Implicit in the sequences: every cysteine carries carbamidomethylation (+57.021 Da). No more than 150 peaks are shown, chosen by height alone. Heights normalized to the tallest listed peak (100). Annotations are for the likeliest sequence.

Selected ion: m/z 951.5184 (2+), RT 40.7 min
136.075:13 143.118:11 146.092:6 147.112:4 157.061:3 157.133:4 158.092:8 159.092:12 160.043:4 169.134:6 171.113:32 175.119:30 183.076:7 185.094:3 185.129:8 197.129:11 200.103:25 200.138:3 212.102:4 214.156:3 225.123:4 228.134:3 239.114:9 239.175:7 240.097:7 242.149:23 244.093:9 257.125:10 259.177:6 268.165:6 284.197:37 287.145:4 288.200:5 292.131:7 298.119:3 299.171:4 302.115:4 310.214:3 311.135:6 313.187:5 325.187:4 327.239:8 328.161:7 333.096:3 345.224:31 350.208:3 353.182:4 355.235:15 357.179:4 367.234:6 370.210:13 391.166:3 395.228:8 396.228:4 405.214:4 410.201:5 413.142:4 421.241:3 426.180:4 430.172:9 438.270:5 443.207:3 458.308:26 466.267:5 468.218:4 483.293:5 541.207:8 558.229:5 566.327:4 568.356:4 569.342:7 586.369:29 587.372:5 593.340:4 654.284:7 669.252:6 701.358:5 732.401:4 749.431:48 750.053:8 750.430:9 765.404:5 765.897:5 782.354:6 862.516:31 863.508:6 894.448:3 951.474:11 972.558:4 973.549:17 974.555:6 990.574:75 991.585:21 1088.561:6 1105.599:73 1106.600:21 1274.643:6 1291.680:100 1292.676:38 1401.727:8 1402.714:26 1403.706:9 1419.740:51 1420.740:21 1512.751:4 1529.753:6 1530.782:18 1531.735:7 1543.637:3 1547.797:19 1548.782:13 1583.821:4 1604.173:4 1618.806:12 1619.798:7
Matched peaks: 175.119 [y1 +R]; 288.200 [y2 +L]; 345.224 [y3 +G]; 458.308 [y4 +L]; 586.369 [y5 +Q]; 749.431 [y6 +Y]; 862.516 [y7 +L]; 990.574 [y8 +Q]; 1105.599 [y9 +D]; 1291.680 [y10 +W]; 1419.740 [y11 +Q]; 1547.797 [y12 +Q]; 171.113 [b2 +IG]; 284.197 [b3 +L]; 355.235 [b4 +A]; 483.293 [b5 +Q]; 158.092 [y1-NH3]; 569.342 [y5-NH3]; 732.401 [y6-NH3]; 973.549 [y8-NH3]; 1274.643 [y10-NH3]; 1401.727 [y11-H2O]; 1402.714 [y11-NH3]; 1530.782 [y12-NH3]; 765.404 [y12-H2O 2+]; 466.267 [b5-NH3]; 593.340 [b6-H2O]; 894.448 [b8-H2O]; 143.118 [a2]; 327.239 [a4]; 157.133 [internal LA-CO]; 185.129 [internal LA]; 200.103 [internal AQ]; 214.156 [internal QL-CO]; 242.149 [internal QL]; 244.093 [internal DQ]; 257.125 [internal QQ]; 292.131 [internal YQ]; 299.171 [internal QLG]; 302.115 [internal WD]; 313.187 [internal LAQ]; 328.161 [internal AQQ]; 357.179 [internal DQL]; 370.210 [internal GLAQ]; 405.214 [internal QLY]; 430.172 [internal QWD]; 558.229 [internal QQWD]; 136.075 [Y immonium]; 159.092 [W immonium]; 587.372 [y5 isotope]; 750.430 [y6 isotope]; 974.555 [y8-NH3 isotope]; 991.585 [y8 isotope]; 1106.600 [y9 isotope]; 1292.676 [y10 isotope]; 1403.706 [y11-NH3 isotope]; 1420.740 [y11 isotope]
Candidate peptides: {"IGLAQQWDQLYQLGLR": "near certain"}
Mass error: +3.3 ppm
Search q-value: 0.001
Neutral mass: 1901.022 Da
Peptide ends: one end was not made by the enzyme
Order not fixed by the main ion series: I1-G2

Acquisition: Proteins were subjected to digestion with trypsin. Setup: Q Exactive HF, HCD.